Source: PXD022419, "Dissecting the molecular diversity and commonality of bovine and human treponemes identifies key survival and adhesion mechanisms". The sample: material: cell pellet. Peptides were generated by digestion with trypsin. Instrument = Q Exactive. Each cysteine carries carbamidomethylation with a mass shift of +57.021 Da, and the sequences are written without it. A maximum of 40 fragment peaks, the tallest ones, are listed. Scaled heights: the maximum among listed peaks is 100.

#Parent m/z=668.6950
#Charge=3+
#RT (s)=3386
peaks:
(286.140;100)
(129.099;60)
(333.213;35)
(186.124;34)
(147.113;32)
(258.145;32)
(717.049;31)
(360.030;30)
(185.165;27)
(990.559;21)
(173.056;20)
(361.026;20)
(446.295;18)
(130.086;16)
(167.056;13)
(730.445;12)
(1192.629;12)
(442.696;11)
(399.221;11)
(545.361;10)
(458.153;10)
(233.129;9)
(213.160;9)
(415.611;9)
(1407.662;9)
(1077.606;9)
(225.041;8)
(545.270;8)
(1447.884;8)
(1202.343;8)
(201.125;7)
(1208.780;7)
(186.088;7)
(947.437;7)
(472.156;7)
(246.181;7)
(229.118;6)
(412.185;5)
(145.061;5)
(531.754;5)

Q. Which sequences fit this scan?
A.
  DGLLVEGKDSPYANVISVK (99%)

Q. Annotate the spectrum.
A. y1+ at 147.113, y2+ at 246.181, y3+ at 333.213, y4+ at 446.295, y5+ at 545.361, y7+ at 730.445, y9+ at 990.559, y10+ at 1077.606, y11+ at 1192.629, b2+ at 173.056, b3+ at 286.140, b4+ at 399.221, y1-NH3+ at 130.086, a2+ at 145.061, a3+ at 258.145, int LV-CO at 185.165, int AN at 186.088, int GK at 186.124, int IS at 201.125, int LV at 213.160, int VE at 229.118, int PYANV at 545.270